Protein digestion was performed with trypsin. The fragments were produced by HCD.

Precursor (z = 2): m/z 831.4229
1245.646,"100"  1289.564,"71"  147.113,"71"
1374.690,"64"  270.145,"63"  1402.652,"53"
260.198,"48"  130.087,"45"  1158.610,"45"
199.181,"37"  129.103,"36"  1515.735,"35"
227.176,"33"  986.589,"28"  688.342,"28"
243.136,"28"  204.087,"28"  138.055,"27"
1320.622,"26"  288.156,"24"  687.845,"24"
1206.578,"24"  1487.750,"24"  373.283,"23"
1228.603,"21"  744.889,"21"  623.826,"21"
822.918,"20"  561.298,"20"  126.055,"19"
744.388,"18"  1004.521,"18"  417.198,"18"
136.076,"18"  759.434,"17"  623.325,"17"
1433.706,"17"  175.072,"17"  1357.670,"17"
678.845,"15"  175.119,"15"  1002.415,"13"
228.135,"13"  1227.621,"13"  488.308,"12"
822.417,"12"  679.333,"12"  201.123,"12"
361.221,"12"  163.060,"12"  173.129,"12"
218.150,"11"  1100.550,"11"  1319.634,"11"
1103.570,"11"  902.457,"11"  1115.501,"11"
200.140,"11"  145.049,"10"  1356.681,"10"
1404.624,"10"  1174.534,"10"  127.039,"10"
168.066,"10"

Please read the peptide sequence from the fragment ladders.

The precursor m/z of 831.4229 at charge 2+ translates to a neutral mass of 1660.831 Da.

y series, C-terminal end first, starting from the mass of water plus a proton (19.018):
y1 147.113: +128.095 = K
y2 260.198: +113.085 = L/I
y3 373.283: +113.085 = L/I
y4 488.308: +115.025 = D
y6 759.434: +271.126 = tentatively D + R, order unknown
y 1158.610: +399.176 = a gap (residues unknown)
y 1245.646: +87.036 = S
y 1374.690: +129.044 = E
Spacing between the final y ion and MH+: 287.15 = tentatively M + R, order unknown

b ladder (N-terminus first), start = proton (1.007):
b2 175.072: +174.065 = a mass that would fit S + S
b3 288.156: +113.084 = L/I
b4 417.198: +129.042 = E
b 1174.534: +757.336 = a gap (residues unknown)
b 1289.564: +115.030 = D
b 1402.652: +113.088 = L/I
b 1515.735: +113.083 = L/I
Mass difference, last b ion to MH+ minus H2O: 128.09 = K

These singly charged ions give only part of the sequence: {174.065}LES{399.176}{271.126}DLLK. L is written for L/I.

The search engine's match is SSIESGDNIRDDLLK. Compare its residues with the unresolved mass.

The gap of 174.065 is SS, calculated 174.064.
The gap of 399.176 is GDNI, calculated 399.175.
The gap of 271.126 is RD, calculated 271.128.
Total: 1660.827 Da calculated, 1660.831 Da from the precursor.

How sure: confident
Interpreted peaks: 147.113 [y1], 260.198 [y2], 373.283 [y3], 488.308 [y4], 759.434 [y6], 1158.610 [y10], 1245.646 [y11], 623.325 [y11^2], 1374.690 [y12], 687.845 [y12^2], 744.388 [y13^2], 175.072 [b2], 288.156 [b3], 417.198 [b4], 1174.534 [b11], 1289.564 [b12], 1402.652 [b13], 1515.735 [b14], 129.103 [y1-H2O], 130.087 [y1-NH3], 1227.621 [y11-H2O], 1228.603 [y11-NH3], 1356.681 [y12-H2O], 1357.670 [y12-NH3], 678.845 [y12-H2O^2], 679.333 [y12-NH3^2], 270.145 [b3-H2O], 822.417 [parent-H2O^2], 822.918 [parent-NH3^2], 173.129 [SI-CO internal], 199.181 [LL-CO internal], 200.140 [NI-CO internal], 201.123 [SI internal], 227.176 [LL internal], 228.135 [NI internal], 243.136 [IE internal], 623.826 [y11^2 M+1], 688.342 [y12^2 M+1], 744.889 [y13^2 M+1]